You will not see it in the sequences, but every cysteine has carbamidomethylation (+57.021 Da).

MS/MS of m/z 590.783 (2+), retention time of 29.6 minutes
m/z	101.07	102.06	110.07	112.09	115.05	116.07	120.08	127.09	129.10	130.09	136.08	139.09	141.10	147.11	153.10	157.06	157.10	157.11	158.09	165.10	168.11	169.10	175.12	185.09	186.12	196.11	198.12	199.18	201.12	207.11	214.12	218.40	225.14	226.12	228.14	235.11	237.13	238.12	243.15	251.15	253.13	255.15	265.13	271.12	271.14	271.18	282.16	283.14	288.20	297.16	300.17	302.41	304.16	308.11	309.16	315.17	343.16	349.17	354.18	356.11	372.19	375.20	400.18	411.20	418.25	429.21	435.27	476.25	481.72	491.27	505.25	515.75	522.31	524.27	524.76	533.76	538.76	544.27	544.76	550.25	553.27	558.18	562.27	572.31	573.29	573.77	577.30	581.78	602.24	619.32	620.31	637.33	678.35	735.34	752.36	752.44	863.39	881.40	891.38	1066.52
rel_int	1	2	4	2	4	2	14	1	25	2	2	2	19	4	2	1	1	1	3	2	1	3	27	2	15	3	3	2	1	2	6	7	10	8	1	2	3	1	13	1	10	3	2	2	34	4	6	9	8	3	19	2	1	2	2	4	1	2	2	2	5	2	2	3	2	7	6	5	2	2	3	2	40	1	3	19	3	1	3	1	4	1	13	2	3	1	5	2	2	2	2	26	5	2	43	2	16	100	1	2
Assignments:
175.12,y1 +R
288.20,y2 +L
435.27,y3 +F
522.31,y4 +S
637.33,y5 +D
752.36,y6 +D
881.40,y7 +E
562.27,y8++ +K[GG]
300.17,b2 +GK[GG]
429.21,b3 +E
157.11,y1-H2O
158.09,y1-NH3
271.18,y2-NH3
418.25,y3-NH3
619.32,y5-H2O
620.31,y5-NH3
735.34,y6-NH3
863.39,y7-H2O
553.27,y8-H2O++
282.16,b2-H2O
283.14,b2-NH3
411.20,b3-H2O
581.78,precursor-H2O++
207.11,SF-CO internal
235.11,SF internal
354.18,K[GG]E-H2O internal
372.19,K[GG]E internal
602.24,K[GG]EDD internal
102.06,imm. E
112.09,imm. R-NH3
120.08,imm. F
Sequence: GK[GG]EDDSFLR (99%)
PTMs: a diglycine remnant of ubiquitin on K2 | Formula: C49H77N15O19 | Calculated mass: 1179.5520 Da | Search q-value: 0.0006 | Species: Homo sapiens | Observed mass: 1179.551 Da

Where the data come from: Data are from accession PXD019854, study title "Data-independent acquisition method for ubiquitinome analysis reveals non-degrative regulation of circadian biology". The origin of the sample is Homo sapiens. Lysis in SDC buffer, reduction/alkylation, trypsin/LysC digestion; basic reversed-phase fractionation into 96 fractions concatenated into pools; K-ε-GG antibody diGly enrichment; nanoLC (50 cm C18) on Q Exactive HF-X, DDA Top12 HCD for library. Conditions of this sample: strain: U2OS; material: cells; treatment: MG132 (proteasome inhibitor); dose: 10 µM; time: 4 h; medium: DMEM with 10% fetal bovine serum; extract: diGly (K-ε-GG) antibody enrichment; fraction: pool P2. Protease: trypsin. Fragmented by HCD.